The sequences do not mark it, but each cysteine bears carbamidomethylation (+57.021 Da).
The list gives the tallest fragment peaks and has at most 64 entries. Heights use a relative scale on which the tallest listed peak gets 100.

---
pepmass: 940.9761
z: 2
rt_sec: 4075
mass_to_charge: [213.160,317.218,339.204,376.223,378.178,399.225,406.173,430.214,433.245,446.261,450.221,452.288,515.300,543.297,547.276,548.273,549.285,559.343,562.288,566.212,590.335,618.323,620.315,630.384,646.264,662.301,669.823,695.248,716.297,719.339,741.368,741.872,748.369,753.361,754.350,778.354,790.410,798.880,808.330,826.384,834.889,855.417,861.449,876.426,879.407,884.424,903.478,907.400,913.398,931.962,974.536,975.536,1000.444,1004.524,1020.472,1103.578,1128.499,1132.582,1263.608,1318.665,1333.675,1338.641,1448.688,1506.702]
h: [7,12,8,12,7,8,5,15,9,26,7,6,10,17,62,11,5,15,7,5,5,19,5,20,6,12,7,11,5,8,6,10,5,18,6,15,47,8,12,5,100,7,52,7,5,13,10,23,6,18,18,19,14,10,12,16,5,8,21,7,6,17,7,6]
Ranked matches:
1. IVYGGGACEIACAIEVAK (confidence 90%)
Modifications: only the fixed ones | Precursor mass error: +10.9 ppm | Cleavages seen: 13 of 17 | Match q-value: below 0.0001 | Measured neutral mass: 1879.938 Da | Residues the ladder does not order: G5-A7, V16-K18
Peak annotations:
ion	m/z
y16++	834.89
y8	861.45
y7	790.41
y4	446.26
b9	907.40
y11	1263.61
y6	630.38
b7	618.32
y9 13C	975.54
y15++	753.36
y9	974.54
prec-H2O++	931.96
y10	1103.58
y5	559.34
b8	778.35
y17++	884.42
y3	317.22
b3	376.22
b10	1020.47
b4	433.25
b2	213.16
y14	1448.69
a9	879.41
y16-NH3++	826.38
Looks chimeric with: GIIDYWQTIKDPTSDK/2 at m/z 940.48, with b4 399.23, y4 450.22, y5 547.28, b5 562.29, y6 662.30, b6 748.37, b7 876.43, y8 903.48, y9 1004.52, y10 1132.58, y11 1318.67, b11 1333.68

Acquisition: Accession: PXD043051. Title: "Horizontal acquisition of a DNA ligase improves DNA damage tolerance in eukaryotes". Derived from Adineta vaga. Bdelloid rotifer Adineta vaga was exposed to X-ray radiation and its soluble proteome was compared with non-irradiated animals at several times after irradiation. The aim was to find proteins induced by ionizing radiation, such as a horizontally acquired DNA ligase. The protease here was trypsin. The mass spectrometer used for acquisition was timsTOF Pro.